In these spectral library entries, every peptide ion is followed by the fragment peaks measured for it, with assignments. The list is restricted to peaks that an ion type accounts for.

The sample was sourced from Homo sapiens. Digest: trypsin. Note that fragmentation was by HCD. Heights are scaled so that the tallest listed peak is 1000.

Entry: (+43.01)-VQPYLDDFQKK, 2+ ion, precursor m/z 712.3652
[101.0715, 1000] "immonium Q"
[115.0870, 516] "a1"
[120.0811, 134] "immonium F"
[129.1025, 351] "y1-H2O"
[130.0866, 109] "y1-NH3"
[136.0756, 278] "immonium Y"
[143.0817, 450] "b1"
[147.1126, 153] "y1"
[233.1286, 405] "int(PY-CO)"
[254.1135, 75] "b2-NH3"
[257.1617, 41] "int(QK)"
[261.1235, 239] "int(PY)"
[271.1379, 163] "b2"
[275.2074, 160] "y2"
[276.1339, 79] "int(FQ)"
[374.2065, 76] "int(PYL)"
[489.2332, 135] "int(PYLD)"
[550.3332, 164] "y4"
[577.2994, 176] "y9^2"
[604.2618, 116] "int(PYLDD)"
[632.3216, 90] "y10-H2O^2"
[632.8132, 125] "y10-NH3^2"
[665.3609, 178] "y5"
[780.3893, 257] "y6"
[893.4737, 305] "y7"
[1056.5370, 213] "y8"
[1153.5883, 520] "y9"
Estimated confidence: firm

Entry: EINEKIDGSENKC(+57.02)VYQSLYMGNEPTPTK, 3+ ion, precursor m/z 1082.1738
[129.1019, 614] "y1-H2O"
[136.0752, 267] "immonium Y"
[147.1125, 149] "y1"
[215.1383, 567] "a2"
[225.1227, 144] "b2-H2O"
[243.1340, 135] "b2"
[244.0918, 391] "int(NE)"
[339.1651, 337] "b3-H2O"
[345.2120, 989] "y3"
[357.1749, 161] "b3"
[372.1858, 132] "int(NEK)"
[486.2170, 231] "b4"
[525.3006, 173] "y5-H2O"
[543.3126, 730] "y5"
[614.3165, 157] "b5"
[709.3862, 246] "b6-H2O"
[727.3994, 366] "b6"
[750.3392, 125] "b13-H2O^2"
[759.3470, 156] "b13^2"
[786.3989, 137] "y7"
[842.4229, 333] "b7"
[843.4190, 842] "y8"
[954.4454, 127] "b16^2"
[974.4590, 708] "y9"
[1076.1616, 163] "precursor-H2O^3"
[1137.5223, 1000] "y10"
[1202.0541, 225] "y21^2"
[1229.5593, 132] "b11"
[1250.6036, 429] "y11"
[1259.5649, 135] "y22^2"
[1260.0642, 276] "y22^2 M+1"
[1316.1107, 204] "y23^2"
[1337.6368, 698] "y12"
[1465.6923, 289] "y13"
[1628.7552, 381] "y14"
Estimated confidence: firm

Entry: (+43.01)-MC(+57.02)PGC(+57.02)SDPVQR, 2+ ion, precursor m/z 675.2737
[101.0716, 108] "immonium Q"
[133.0430, 637] "immonium C(cam)"
[175.0542, 111] "b1"
[175.1194, 115] "y1"
[315.1125, 114] "int(C(+57.02)PG)"
[335.0840, 286] "b2"
[499.2972, 623] "y4"
[508.2343, 1000] "y9^2"
[517.1750, 126] "int(PGC(+57.02)SD)"
[579.2415, 74] "y10-H2O^2"
[588.2496, 454] "y10^2"
[701.3641, 161] "y6"
[861.3889, 117] "y7"
[918.4194, 147] "y8"
[1015.4625, 918] "y9"
Estimated confidence: firm